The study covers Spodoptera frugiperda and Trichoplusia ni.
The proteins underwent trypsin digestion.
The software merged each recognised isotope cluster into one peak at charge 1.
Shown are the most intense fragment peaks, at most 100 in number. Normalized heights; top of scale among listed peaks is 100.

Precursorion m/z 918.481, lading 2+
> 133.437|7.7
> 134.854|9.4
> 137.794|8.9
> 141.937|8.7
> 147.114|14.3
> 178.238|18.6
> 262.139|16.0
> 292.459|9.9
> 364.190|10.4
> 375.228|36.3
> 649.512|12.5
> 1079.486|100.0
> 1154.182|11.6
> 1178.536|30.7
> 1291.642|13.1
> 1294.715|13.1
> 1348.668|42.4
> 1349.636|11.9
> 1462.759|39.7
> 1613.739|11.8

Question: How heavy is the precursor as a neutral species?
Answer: M = (m/z − 1.00728) × 2 = 1834.947 Da.

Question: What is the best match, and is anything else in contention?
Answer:
  ELREIC[Carbamidomethyl]YDVLGLLDK [99%]

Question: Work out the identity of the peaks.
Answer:
147.11,y1
262.14,y2
375.23,y3
1079.49,b8
1178.54,b9
1291.64,b10
1348.67,b11